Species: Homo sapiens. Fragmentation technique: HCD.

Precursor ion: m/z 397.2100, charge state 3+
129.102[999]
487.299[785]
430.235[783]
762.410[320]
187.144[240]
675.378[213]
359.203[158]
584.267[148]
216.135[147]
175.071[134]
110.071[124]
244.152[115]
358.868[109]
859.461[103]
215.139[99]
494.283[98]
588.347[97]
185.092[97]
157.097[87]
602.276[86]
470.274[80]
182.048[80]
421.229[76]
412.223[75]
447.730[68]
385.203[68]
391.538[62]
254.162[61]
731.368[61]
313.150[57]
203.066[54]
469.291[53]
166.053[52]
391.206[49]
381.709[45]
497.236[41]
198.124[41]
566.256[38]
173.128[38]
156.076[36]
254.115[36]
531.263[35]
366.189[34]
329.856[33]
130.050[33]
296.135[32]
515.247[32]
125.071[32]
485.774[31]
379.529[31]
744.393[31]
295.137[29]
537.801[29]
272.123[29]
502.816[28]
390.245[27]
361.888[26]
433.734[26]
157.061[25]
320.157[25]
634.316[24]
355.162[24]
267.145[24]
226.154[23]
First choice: DSKPSSTPRSK
How sure: 99%
Error: -1.4 ppm; Matched intensity: 76%; Cleavages seen: 8 of 10; Residues the ladder does not order: R9-K11
Interpreted peaks: 129.102 (y1-H2O), 157.097 (int(PS-CO)), 175.071 (a2), 185.092 (int(PS)), 203.066 (b2), 216.135 (y2-H2O), 226.154 (int(KP)), 244.152 (y4(2+)), 254.115 (int(PSS-H2O)), 254.162 (int(PR)), 272.123 (int(PSS)), 313.150 (b3-H2O), 329.856 (y9(3+)), 358.868 (y10(3+)), 381.709 (y7(2+)), 390.245 (y3), 391.206 (p-H2O(3+)), 391.538 (p-NH3(3+)), 421.229 (y8-H2O(2+)), 430.235 (y8(2+)), 469.291 (y4-H2O), 470.274 (y4-NH3), 485.774 (y9-NH3(2+)), 487.299 (y4), 494.283 (y9(2+)), 497.236 (b5-H2O), 515.247 (b5), 537.801 (y10(2+)), 584.267 (b6-H2O), 588.347 (y5), 602.276 (b6), 675.378 (y6), 744.393 (y7-H2O), 762.410 (y7), 859.461 (y8)